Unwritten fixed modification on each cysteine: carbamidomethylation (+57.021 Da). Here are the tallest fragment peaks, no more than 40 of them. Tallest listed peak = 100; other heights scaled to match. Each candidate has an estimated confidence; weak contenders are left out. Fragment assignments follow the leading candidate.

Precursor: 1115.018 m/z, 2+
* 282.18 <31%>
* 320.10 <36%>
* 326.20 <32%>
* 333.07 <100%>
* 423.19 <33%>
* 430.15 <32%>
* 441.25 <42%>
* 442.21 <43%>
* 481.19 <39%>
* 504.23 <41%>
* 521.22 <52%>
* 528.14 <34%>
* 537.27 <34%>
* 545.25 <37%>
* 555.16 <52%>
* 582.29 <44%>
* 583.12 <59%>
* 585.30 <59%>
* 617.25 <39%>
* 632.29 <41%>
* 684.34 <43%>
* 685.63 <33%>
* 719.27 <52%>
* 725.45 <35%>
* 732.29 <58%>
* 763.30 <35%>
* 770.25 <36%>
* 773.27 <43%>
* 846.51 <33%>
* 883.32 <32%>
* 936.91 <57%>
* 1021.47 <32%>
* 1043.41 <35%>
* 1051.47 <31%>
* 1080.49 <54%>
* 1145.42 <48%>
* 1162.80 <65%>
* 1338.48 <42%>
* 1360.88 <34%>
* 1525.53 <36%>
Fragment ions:
m/z 333.07: b_3
m/z 585.30: y_5
m/z 684.34: y_6
m/z 441.25: y_3
m/z 617.25: b_6
m/z 528.14: y_4
m/z 423.19: y_3-H2O
Best hit: FNALGNPLDSDMNGVVGSFM[Oxidation]K
Estimated probability: 0.90
Formula: C96H149N25O32S2 | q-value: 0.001 | Protein: Stress protein (Tery_5053, Q10UW4) | Residues: 180-200 | Organism: Trichodesmium erythraeum | Neutral mass: 2228.021 Da

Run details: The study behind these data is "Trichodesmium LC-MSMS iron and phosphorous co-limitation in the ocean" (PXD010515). In terms of species, the sample is from Trichodesmium erythraeum IMS101. Experimental condition: strain: IMS101. Digestion: trypsin. Instrument = Orbitrap Fusion. Fragments were measured at unit resolution, so match them within 0.5 m/z.